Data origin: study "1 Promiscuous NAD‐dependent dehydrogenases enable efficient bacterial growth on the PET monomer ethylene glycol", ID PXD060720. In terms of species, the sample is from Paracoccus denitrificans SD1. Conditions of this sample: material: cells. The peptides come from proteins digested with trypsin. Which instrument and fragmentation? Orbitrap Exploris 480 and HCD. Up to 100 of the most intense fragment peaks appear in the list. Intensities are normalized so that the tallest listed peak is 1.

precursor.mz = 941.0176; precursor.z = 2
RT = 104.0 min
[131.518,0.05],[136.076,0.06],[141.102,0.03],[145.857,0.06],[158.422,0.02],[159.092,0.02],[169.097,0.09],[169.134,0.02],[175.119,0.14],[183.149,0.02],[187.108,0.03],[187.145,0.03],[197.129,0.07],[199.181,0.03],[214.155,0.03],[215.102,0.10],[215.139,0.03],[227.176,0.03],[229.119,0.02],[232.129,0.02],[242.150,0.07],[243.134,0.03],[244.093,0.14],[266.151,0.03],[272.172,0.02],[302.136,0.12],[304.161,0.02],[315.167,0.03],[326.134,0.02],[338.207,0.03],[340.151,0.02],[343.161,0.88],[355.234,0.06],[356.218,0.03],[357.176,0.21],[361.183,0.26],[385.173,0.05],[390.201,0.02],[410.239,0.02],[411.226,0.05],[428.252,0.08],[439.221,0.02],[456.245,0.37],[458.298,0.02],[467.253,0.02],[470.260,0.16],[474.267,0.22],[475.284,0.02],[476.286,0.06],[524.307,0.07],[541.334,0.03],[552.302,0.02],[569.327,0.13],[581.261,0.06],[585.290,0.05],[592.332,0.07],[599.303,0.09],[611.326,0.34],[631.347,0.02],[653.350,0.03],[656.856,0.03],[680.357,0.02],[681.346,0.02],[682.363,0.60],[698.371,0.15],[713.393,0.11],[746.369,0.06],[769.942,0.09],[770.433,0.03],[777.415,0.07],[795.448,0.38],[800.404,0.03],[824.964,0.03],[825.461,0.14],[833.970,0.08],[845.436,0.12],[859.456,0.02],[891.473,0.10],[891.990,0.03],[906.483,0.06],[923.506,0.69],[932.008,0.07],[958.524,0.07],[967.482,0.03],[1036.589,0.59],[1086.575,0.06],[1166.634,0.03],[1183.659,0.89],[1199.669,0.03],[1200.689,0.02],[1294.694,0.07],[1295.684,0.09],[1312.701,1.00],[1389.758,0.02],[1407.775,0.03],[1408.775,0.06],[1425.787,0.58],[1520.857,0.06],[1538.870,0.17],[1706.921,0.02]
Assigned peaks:
* 175.119 = y1
* 304.161 = y2
* 361.183 = y3
* 474.267 = y4
* 611.326 = y5
* 682.363 = y6
* 795.448 = y7
* 923.506 = y8
* 1036.589 = y9
* 1183.659 = y10
* 592.332 = y10²⁺
* 1312.701 = y11
* 656.856 = y11²⁺
* 1425.787 = y12
* 713.393 = y12²⁺
* 1538.870 = y13
* 769.942 = y13²⁺
* 833.970 = y14²⁺
* 891.473 = y15²⁺
* 215.102 = b2
* 343.161 = b3
* 456.245 = b4
* 569.327 = b5
* 698.371 = b6
* 845.436 = b7
* 958.524 = b8
* 1086.575 = b9
* 1199.669 = b10
* 1407.775 = b12
* 1520.857 = b13
* 1706.921 = b15
* 906.483 = y8-NH3
* 1166.634 = y10-NH3
* 1294.694 = y11-H2O
* 1295.684 = y11-NH3
* 824.964 = y14-H2O²⁺
* 825.461 = y14-NH3²⁺
* 326.134 = b3-NH3
* 439.221 = b4-NH3
* 552.302 = b5-NH3
* 680.357 = b6-H2O
* 681.346 = b6-NH3
* 1389.758 = b12-H2O
* 187.108 = a2
* 315.167 = a3
* 428.252 = a4
* 541.334 = a5
* 932.008 = prec-H2O²⁺
* 199.181 = internal LL-CO
* 214.155 = internal QL-CO
* 215.139 = internal LE-CO
* 227.176 = internal LL
* 242.150 = internal QL
* 243.134 = internal LE
* 244.093 = internal DQ
* 338.207 = internal LLE-H2O
* 355.234 = internal QLL
* 356.218 = internal LLE
* 357.176 = internal DQL
* 390.201 = internal LEF
* 470.260 = internal DQLL
Peptide call: VDQLLEFLQIAHLGER
Estimated confidence: firm
Modified residues: none
Mass error: +2.7 ppm
Cleavages seen: 15 of 15
Protein match: Sulfate ABC transporter, ATPase subunit (Pden_1797, A1B300)
Protein positions: 117-132
Protein's organism: Paracoccus denitrificans
Observed mass: 1880.021 Da
Stretches of unproven order: none